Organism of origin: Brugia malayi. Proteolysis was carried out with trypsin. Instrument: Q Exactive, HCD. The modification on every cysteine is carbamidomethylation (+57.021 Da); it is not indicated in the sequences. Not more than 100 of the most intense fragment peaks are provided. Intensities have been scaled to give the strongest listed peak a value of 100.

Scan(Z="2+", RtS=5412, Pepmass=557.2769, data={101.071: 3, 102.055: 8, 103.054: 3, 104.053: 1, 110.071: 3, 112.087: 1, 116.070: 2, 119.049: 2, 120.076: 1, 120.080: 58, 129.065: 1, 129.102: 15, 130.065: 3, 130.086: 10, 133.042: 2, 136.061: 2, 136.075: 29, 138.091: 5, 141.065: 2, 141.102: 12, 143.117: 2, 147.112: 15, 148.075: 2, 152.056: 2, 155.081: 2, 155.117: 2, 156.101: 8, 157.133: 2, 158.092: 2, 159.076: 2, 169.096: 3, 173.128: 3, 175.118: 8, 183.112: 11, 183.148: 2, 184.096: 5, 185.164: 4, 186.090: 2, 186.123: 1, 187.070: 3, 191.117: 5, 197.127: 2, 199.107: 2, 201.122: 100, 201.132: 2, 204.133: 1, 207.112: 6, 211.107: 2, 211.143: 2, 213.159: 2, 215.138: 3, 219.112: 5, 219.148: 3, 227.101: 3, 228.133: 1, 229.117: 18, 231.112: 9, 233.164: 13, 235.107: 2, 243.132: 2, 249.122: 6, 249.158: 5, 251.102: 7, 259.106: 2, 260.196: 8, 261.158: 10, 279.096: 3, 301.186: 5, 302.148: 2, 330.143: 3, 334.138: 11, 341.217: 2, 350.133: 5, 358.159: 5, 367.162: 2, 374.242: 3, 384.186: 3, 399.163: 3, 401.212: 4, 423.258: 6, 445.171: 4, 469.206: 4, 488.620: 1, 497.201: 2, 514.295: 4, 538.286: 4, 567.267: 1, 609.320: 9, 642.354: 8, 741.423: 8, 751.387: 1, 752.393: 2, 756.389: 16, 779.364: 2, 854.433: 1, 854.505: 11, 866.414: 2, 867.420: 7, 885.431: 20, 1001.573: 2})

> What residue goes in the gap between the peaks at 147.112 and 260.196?
That is a gap of 113.084, so it matches leucine or isoleucine (L/I) (residue mass 113.084).

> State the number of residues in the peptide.
9 residues long.

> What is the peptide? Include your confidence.
1. DLEFADYLK (very strong)

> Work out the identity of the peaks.
- y1+, 147.112
- y2+, 260.196
- y3+, 423.258
- y4+, 538.286
- y5+, 609.320
- y6+, 756.389
- y7+, 885.431
- b2+, 229.117
- b3+, 358.159
- y1-H2O+, 129.102
- y1-NH3+, 130.086
- y7-H2O+, 867.420
- b2-H2O+, 211.107
- a2+, 201.122
- int AD-CO, 159.076
- int AD, 187.070
- int FA-CO, 191.117
- int LE-CO, 215.138
- int FA, 219.112
- int LE, 243.132
- int DY-CO, 251.102
- int DY, 279.096
- int FAD, 334.138
- int ADY, 350.133
- int FADY, 497.201
- imm(E), 102.055
- imm(F), 120.080
- imm(Y), 136.075

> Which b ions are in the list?
b2 and b3.

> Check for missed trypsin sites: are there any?
None.